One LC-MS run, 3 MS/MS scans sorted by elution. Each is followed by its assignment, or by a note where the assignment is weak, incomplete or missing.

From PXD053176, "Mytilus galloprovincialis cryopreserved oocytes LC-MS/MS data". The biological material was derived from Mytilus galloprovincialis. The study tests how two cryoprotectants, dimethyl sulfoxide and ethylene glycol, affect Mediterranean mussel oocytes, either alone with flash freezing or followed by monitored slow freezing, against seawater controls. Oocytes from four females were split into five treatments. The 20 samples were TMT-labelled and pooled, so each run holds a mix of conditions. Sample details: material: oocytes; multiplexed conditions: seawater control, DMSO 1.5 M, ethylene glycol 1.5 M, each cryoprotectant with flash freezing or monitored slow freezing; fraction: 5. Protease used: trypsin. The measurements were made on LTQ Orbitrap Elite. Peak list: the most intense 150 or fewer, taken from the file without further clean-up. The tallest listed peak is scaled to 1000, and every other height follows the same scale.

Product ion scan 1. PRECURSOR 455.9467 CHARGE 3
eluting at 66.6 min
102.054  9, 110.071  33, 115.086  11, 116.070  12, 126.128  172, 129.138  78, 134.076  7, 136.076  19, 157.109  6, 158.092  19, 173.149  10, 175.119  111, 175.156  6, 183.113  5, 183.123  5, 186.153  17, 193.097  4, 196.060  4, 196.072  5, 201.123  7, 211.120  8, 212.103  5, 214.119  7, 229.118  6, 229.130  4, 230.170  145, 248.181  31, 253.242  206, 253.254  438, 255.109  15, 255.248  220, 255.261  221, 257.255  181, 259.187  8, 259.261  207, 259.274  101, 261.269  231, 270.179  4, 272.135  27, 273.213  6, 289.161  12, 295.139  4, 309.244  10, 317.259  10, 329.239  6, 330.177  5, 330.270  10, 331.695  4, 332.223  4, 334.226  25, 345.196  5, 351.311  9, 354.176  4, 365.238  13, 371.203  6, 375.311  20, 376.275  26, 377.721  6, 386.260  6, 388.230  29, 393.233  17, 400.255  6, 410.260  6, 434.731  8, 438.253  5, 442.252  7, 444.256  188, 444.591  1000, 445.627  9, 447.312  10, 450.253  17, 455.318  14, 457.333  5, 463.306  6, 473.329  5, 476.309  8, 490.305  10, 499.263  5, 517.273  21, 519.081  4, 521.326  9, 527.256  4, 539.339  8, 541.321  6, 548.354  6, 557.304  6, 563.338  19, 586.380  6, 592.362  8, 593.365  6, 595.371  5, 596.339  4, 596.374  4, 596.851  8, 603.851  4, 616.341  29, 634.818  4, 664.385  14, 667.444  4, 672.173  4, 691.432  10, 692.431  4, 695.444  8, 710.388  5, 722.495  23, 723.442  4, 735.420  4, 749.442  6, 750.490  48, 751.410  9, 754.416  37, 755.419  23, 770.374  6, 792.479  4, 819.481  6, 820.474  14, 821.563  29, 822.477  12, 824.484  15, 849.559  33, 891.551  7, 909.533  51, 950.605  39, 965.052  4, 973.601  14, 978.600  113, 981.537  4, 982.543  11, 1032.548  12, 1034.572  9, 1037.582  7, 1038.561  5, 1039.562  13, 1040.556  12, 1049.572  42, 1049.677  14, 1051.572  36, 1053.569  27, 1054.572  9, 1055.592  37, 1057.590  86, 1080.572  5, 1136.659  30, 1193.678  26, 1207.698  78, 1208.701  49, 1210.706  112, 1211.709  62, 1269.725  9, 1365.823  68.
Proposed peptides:
1) [+229.1629]-YK[+229.1629]VEVNR [0.90]
Formula: C56[13C]8H106N14[15N]2O16 | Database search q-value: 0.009 | Precursor neutral mass: 1364.818 Da | Residues whose order the peaks leave open: none
Peak labels:
imm. E 102.05
reporter 126.13
reporter 129.14
imm. Y 136.08
y1-H2O 157.11
y1-NH3 158.09
y1 175.12
intact tag 230.17
y2-NH3 272.14
y2 289.16
a1 365.24
y3-NH3 371.20
y3 388.23
b1 393.23
y4-H2O 499.26
y4 517.27
b5^2 539.34
y5 616.34
a2 722.50
b2 750.49
a3 821.56
b3 849.56
a4 950.61
y6 973.60
b4 978.60
prec 1365.82

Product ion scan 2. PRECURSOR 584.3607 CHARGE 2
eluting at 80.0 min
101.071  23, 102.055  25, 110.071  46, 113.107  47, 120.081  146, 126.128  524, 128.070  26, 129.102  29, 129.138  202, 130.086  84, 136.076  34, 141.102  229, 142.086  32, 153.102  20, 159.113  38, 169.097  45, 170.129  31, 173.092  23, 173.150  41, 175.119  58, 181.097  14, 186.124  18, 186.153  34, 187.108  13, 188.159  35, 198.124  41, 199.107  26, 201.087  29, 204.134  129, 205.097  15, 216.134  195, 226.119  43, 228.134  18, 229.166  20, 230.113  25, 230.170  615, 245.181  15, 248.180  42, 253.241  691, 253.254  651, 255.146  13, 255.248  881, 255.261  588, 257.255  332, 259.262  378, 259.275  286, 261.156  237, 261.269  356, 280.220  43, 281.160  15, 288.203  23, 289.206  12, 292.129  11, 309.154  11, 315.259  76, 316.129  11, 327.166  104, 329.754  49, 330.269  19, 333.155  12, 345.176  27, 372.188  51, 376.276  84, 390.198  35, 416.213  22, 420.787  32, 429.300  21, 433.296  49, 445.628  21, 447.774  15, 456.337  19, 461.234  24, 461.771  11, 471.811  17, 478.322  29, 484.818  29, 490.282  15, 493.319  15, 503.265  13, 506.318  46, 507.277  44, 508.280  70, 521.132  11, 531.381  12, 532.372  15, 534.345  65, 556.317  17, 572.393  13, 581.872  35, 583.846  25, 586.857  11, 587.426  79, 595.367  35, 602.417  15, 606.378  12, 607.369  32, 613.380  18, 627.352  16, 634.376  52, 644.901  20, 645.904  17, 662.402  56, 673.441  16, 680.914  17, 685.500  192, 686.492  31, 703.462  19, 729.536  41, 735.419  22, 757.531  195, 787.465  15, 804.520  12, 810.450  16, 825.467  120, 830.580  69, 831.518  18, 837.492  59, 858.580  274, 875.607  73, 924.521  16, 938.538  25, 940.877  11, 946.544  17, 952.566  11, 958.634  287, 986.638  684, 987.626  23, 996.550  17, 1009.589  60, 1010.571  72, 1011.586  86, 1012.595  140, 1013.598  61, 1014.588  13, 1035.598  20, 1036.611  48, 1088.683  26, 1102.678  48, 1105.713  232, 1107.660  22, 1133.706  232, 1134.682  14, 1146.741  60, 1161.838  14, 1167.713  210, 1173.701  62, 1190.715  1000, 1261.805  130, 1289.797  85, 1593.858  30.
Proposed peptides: no confident match
Precursor neutral mass: 1166.707 Da

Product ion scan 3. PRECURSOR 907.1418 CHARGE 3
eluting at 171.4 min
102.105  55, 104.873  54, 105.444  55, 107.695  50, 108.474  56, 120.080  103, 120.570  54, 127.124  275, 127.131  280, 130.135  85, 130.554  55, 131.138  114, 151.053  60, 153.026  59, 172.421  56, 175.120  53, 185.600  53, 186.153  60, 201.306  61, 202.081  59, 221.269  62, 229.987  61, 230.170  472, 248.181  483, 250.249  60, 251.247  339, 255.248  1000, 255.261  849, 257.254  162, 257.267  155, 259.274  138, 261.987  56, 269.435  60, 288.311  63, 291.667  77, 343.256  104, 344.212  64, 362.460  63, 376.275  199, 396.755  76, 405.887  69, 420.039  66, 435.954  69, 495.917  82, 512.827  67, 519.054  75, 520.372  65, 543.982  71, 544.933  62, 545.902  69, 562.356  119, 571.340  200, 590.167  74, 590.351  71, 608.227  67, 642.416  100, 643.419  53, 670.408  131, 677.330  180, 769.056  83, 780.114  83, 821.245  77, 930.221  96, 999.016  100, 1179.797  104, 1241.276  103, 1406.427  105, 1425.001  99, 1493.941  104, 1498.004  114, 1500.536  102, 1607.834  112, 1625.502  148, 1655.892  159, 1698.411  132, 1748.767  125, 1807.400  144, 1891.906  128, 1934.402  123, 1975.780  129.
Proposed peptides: no confident match
Precursor neutral mass: 2718.404 Da